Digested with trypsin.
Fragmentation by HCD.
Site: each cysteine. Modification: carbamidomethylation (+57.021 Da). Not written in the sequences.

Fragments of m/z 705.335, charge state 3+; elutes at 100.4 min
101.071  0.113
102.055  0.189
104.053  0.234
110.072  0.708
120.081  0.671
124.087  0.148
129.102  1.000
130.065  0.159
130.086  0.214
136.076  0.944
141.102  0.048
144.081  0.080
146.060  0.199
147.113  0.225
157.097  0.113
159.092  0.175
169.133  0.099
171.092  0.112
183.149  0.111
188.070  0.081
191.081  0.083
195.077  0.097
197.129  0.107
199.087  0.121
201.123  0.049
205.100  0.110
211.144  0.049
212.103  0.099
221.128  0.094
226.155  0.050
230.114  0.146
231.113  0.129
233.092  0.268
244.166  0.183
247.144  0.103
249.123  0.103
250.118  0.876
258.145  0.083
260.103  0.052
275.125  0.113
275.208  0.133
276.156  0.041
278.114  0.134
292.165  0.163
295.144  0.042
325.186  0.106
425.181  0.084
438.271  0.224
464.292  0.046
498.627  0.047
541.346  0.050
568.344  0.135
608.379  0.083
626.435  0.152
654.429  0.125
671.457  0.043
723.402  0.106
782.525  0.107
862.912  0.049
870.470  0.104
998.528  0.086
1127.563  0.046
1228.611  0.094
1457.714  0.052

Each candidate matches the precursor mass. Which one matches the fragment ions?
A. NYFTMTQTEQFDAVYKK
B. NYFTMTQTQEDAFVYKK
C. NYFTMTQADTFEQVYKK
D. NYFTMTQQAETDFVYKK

A
Looking at matched b and y ions, we get 12 for A, 9 for B, 7 for C and 7 for D.

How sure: almost certain
Matched peaks: imm. Q at 101.07; imm. E at 102.06; imm. M at 104.05; imm. F at 120.08; y1-H2O at 129.10; y1-NH3 at 130.09; imm. Y at 136.08; y1 at 147.11; TQ-H2O internal at 212.10; FT-CO internal at 221.13; TQ internal at 230.11; FT-H2O internal at 231.11; FT internal at 249.12; a2 at 250.12; b2-H2O at 260.10; y2 at 275.21; b2 at 278.11; YK internal at 292.17; b3 at 425.18; y3 at 438.27; y5 at 608.38; y6 at 723.40; y7 at 870.47; y8 at 998.53; y9 at 1127.56; y10 at 1228.61; y12 at 1457.71